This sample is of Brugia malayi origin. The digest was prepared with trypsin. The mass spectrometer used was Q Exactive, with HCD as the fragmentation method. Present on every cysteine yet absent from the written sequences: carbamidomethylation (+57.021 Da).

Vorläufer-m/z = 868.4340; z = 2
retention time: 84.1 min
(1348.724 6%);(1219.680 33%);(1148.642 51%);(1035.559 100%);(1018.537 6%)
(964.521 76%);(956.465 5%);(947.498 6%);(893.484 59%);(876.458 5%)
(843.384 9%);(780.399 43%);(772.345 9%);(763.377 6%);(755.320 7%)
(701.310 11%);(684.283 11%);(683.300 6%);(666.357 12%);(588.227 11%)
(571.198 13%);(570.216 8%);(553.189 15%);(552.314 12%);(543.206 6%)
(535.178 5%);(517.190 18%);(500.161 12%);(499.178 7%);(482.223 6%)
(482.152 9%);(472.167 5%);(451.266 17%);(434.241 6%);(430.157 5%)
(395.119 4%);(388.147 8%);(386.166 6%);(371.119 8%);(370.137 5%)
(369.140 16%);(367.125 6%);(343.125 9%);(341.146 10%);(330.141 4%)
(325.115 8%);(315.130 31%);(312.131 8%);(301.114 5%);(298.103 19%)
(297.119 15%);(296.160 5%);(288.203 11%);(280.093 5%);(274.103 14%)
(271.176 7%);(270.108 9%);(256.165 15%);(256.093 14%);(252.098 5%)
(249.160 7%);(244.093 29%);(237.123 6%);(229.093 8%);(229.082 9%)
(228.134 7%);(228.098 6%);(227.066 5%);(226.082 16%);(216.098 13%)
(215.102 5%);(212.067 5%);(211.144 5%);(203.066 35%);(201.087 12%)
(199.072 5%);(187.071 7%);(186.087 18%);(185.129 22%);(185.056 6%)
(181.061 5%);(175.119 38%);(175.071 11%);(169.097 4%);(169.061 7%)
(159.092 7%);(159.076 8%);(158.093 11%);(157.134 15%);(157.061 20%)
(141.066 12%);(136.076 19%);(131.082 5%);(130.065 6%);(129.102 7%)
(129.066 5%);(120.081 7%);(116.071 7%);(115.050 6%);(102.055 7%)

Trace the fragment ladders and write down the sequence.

A neutral mass of 1734.853 Da follows from the precursor at m/z 868.4340 with charge 2+.

y series read C-terminus first; origin at water plus a proton (19.018):
y1 175.119: +156.101 = R
y2 288.203: +113.084 = L/I
y3 451.266: +163.063 = Y
y4 552.314: +101.048 = T
y5 666.357: +114.043 = N
y6 780.399: +114.042 = N
y7 893.484: +113.085 = L/I
y8 964.521: +71.037 = A
y9 1035.559: +71.038 = A
y10 1148.642: +113.083 = L/I
y11 1219.680: +71.038 = A
y12 1348.724: +129.044 = E
From the final y ion to the full peptide (MH+): 387.14 = unidentified residues

b series from the N-terminal end, starting value H+ (1.007):
b2 203.066: +202.059 = tentatively A + M, or D + S, order unknown
b3 274.103: +71.037 = A
b4 388.147: +114.044 = N
b5 517.190: +129.043 = E
b6 588.227: +71.037 = A
b7 701.310: +113.083 = L/I
b8 772.345: +71.035 = A
b9 843.384: +71.039 = A
b10 956.465: +113.081 = L/I

Together the steps give <202.059>ANEALAALNNTYLR, with each open stretch written as its mass. Leu and Ile weigh the same, so both are written L.

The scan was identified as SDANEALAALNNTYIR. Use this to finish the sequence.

202.059 Da is SD, whose residues add up to 202.059.
Total: 1734.854 Da calculated, 1734.853 Da from the precursor.

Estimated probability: 0.99
Labelled peaks: 102.06 (imm E), 136.08 (imm Y), 157.13 (internal AL-CO), 158.09 (y(1)-NH3), 159.08 (internal DA-CO), 175.07 (a(2)), 175.12 (y(1)), 185.06 (b(2)-H2O), 185.13 (internal AL), 186.09 (internal AN), 187.07 (internal DA), 201.09 (internal EA), 203.07 (b(2)), 216.10 (internal NT), 226.08 (internal NE-H2O), 228.13 (internal LN), 229.09 (internal NN), 244.09 (internal NE), 256.09 (b(3)-H2O), 256.17 (internal ALA), 271.18 (y(2)-NH3), 274.10 (b(3)), 288.20 (y(2)), 297.12 (internal ANE-H2O), 301.11 (internal DAN), 312.13 (internal NNT-H2O), 315.13 (internal ANE), 330.14 (internal NNT), 370.14 (b(4)-H2O), 371.12 (b(4)-NH3), 386.17 (internal ANEA), 388.15 (b(4)), 430.16 (internal DANE), 434.24 (y(3)-NH3), 451.27 (y(3)), 499.18 (b(5)-H2O), 500.16 (b(5)-NH3), 517.19 (b(5)), 552.31 (y(4)), 570.22 (b(6)-H2O), 571.20 (b(6)-NH3), 588.23 (b(6)), 666.36 (y(5)), 683.30 (b(7)-H2O), 684.28 (b(7)-NH3), 701.31 (b(7)), 755.32 (b(8)-NH3), 763.38 (y(6)-NH3), 772.35 (b(8)), 780.40 (y(6)), 843.38 (b(9)), 876.46 (y(7)-NH3), 893.48 (y(7)), 947.50 (y(8)-NH3), 956.47 (b(10)), 964.52 (y(8)), 1018.54 (y(9)-NH3), 1035.56 (y(9)), 1148.64 (y(10)), 1219.68 (y(11)), 1348.72 (y(12))